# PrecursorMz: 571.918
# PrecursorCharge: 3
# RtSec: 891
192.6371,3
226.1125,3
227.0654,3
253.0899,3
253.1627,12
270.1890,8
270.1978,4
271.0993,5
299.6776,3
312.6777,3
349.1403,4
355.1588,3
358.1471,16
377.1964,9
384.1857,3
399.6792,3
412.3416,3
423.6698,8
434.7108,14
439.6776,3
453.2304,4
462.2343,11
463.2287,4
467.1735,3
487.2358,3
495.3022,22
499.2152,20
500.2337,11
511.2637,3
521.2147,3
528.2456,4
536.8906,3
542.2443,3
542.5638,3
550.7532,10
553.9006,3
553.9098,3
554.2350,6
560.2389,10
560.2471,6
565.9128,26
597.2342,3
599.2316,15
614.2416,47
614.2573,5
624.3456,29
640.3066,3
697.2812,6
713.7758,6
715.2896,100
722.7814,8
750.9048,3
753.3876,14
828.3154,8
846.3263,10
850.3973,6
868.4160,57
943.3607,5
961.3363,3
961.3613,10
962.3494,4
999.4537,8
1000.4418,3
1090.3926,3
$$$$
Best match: IRPQEEDMTDDLDH
Reliability: 99%
Explained intensity: 82%; Cleavages seen: 10 of 13; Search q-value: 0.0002; Neutral mass: 1712.732 Da; Residues the ladder does not order: I1-R2, P3-Q4, D13-H14
What each peak is:
m/z 253.0899: y2-18
m/z 253.1627: b2-17
m/z 270.1890: b2
m/z 271.0993: y2
m/z 312.6777: b5^2+
m/z 349.1403: y6-18^2+
m/z 355.1588: internal-PQE
m/z 358.1471: y6^2+
m/z 377.1964: b6^2+
m/z 384.1857: y3
m/z 423.6698: y7^2+
m/z 434.7108: b7^2+
m/z 495.3022: b4
m/z 499.2152: y4
m/z 500.2337: b8^2+
m/z 511.2637: internal-RPQE
m/z 542.2443: b9-17^2+
m/z 550.7532: b9^2+
m/z 565.9128: precursor-18^3+
m/z 599.2316: internal-PQEED
m/z 614.2416: y5
m/z 624.3456: b5
m/z 697.2812: y6-18
m/z 713.7758: y12-18^2+
m/z 715.2896: y6
m/z 722.7814: y12^2+
m/z 753.3876: b6
m/z 828.3154: y7-18
m/z 846.3263: y7
m/z 850.3973: b7-18
m/z 868.4160: b7
m/z 943.3607: y8-18
m/z 961.3613: y8
m/z 999.4537: b8
m/z 1090.3926: y9

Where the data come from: Taxonomy: Mus musculus. The sample: material: kidney; extract: endogenous peptide extract. Protease treatment was omitted before the peptides were measured. Mass spectrometer: timsTOF HT.